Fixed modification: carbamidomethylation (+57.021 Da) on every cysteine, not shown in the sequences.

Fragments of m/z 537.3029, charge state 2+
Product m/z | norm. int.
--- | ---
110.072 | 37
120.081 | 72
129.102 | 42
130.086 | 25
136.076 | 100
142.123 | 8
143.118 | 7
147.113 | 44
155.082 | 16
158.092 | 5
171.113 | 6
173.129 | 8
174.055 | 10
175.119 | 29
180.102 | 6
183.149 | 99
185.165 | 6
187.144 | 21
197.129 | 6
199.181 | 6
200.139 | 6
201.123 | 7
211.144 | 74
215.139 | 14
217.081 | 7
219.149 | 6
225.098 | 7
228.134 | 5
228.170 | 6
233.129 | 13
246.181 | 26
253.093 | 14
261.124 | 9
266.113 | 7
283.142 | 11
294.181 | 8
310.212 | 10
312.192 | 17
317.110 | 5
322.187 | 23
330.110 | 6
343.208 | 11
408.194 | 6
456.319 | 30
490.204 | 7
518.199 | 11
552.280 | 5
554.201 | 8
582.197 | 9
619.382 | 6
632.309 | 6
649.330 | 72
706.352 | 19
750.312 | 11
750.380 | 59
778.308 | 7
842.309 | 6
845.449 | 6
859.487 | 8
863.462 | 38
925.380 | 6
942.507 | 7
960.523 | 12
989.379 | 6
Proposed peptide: LPITPTEFR - 0.99
PTMs: none
Formula: C50H80N12O14
Precursor mass error: -0.4 ppm
Bond coverage: 7 of 8
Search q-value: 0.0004
From protein: Probable pseudouridine-5'-phosphatase (LOC118262816, A0A2H1VEM3)
Protein positions: 85-93
Neutral mass: 1072.591 Da
Residues the ladder does not order: T6-E7
Matched peaks: imm(F) (120.081), y1-NH3 (158.092), y1 (175.119), a2 (183.149), IT-CO internal (187.144), IT-H2O internal (197.129), b2 (211.144), IT internal (215.139), PIT-H2O internal (294.181), PIT internal (312.192), y2 (322.187), y4 (552.280), y5-NH3 (632.309), y5 (649.330), y6 (750.380), y7-H2O (845.449), y7 (863.462), y8-H2O (942.507), y8 (960.523)

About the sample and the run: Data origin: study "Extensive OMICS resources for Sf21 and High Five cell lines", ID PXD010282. The study covers Spodoptera frugiperda and Trichoplusia ni. Conditions of this sample: strain: Sf21; material: cells; extract: tryptic peptides, high pH reversed-phase prefractionated; method: MaxQuant Andromeda peak list, HCD FTMS. For digestion, trypsin was used. Peaks come from MaxQuant's processed lists, in which most multiply charged fragments are given as 1+.